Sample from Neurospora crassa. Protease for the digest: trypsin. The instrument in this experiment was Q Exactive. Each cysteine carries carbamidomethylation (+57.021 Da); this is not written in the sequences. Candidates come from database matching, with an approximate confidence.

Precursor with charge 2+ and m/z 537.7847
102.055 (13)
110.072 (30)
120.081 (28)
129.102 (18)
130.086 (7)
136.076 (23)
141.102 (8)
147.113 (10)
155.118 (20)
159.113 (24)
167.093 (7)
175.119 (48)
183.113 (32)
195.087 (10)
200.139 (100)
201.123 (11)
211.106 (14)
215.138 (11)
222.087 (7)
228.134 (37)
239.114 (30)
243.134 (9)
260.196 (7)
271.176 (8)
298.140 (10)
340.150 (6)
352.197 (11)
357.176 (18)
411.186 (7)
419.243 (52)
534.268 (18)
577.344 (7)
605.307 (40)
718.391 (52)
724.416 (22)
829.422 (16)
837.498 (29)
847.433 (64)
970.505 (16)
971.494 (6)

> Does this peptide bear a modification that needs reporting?
Negative.

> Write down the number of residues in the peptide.
Residue count: 9.

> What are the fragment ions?
a(2) = 200.139, y(7) = 847.433, y(3) = 419.243, y(6) = 718.391, y(1) = 175.119, y(5) = 605.307, b(2) = 228.134, b(3) = 357.176, y(4) = 534.268, y(7)-H2O = 829.422, b(2)-NH3 = 211.106, imm(E) = 102.055, int. LE-CO = 215.138, int. LE = 243.134, y(2)-NH3 = 271.176, b(3)-NH3 = 340.150

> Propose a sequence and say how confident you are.
NLELADMIR, probability 99%

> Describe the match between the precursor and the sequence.
Theory gives m/z 537.7842; the error is then +0.9 ppm.

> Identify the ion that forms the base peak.
m/z: 200.139 | Ion: a(2) | Description: the first 2 residues (NL), charge 1+, minus CO